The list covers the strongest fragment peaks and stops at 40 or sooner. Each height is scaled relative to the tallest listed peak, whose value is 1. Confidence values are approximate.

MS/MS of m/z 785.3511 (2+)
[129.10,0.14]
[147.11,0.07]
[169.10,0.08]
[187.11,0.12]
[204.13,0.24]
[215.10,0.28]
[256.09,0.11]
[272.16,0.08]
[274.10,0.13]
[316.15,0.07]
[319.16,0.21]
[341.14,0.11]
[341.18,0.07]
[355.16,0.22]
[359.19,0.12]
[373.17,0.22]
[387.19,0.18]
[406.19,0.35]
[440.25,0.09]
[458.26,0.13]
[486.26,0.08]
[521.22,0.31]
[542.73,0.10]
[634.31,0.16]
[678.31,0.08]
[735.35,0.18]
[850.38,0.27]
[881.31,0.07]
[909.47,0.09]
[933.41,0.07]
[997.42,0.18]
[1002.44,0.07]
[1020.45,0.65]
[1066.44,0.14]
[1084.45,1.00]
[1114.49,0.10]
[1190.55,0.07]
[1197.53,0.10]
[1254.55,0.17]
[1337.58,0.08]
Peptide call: VDTGISM(ox)DTLDSN(deam)GK (99%)
Modified residues: oxidation on M7 and deamidation on N13
Formula: C62H104N16O29S
Explained intensity: 90%
Cleavages seen: 13 of 14
Protein match: GB1/RHD3-type G domain-containing protein (SEY1, A0A8S8ZF01)
Residues whose order the peaks leave open: V1-D2
Assigned peaks: 129.10 [y1-H2O], 147.11 [y1], 187.11 [a2], 204.13 [y2], 215.10 [b2], 256.09 [internal DTG-H2O], 272.16 [internal TGI], 274.10 [internal DTG], 316.15 [b3], 319.16 [y3], 355.16 [b4-H2O], 359.19 [internal TGIS], 373.17 [b4], 387.19 [internal DTGI], 406.19 [y4], 458.26 [a5], 486.26 [b5], 521.22 [y5], 542.73 [y10++], 634.31 [y6], 678.31 [y13++], 735.35 [y7], 850.38 [y8], 933.41 [y9-CH4SO], 997.42 [y9], 1020.45 [y10-CH4SO], 1066.44 [y10-H2O], 1084.45 [y10], 1190.55 [y12-CH4SO], 1197.53 [y11], 1254.55 [y12], 1337.58 [y13-H2O]

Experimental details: The biological source of the sample is Sordaria macrospora. Experimental condition: material: mycelium; medium: biomalt maize medium (BMM), liquid; time: 3 days growth; extract: anti-TagRFP-T pulldown, in-gel tryptic digest. Peptides were produced with trypsin as the protease. MS used: Q Exactive HF. Fragments with a clear isotope pattern were recalculated as singly charged ions.